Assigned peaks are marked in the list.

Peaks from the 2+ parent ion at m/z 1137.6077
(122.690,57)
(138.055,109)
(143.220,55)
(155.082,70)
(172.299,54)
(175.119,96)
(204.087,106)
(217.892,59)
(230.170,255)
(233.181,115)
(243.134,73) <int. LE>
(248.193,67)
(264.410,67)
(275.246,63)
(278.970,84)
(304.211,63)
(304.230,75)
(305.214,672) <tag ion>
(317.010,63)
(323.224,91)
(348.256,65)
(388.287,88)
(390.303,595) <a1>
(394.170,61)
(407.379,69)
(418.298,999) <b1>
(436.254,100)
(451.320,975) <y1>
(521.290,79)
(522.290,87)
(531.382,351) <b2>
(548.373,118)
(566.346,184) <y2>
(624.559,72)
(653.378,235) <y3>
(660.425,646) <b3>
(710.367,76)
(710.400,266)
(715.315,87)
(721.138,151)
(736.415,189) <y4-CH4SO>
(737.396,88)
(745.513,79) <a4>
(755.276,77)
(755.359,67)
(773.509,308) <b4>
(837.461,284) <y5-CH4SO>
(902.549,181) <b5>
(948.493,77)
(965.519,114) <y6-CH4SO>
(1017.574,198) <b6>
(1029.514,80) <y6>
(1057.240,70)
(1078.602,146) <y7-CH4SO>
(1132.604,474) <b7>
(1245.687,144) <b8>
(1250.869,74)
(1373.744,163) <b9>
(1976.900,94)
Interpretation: [TMTpro]-ILELEDDIQTM[Oxidation]SDK[TMTpro] [confident, 99%]
Modified residues: a TMTpro tag on the N-terminus, oxidation on M11 and a TMTpro tag on K14
Elemental formula: C85[13C]14H166N18[15N]4O35S
Explained intensity: 67%
Bond coverage: 12 of 13
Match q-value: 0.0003
Species: Rattus norvegicus
Observed mass: 2273.201 Da
Order not fixed by the main ion series: T10-M11

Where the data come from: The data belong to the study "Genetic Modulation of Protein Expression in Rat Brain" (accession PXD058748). Origin (species): Rattus norvegicus. Protease: trypsin. Precursors were fragmented using HCD; instrument: Orbitrap Fusion.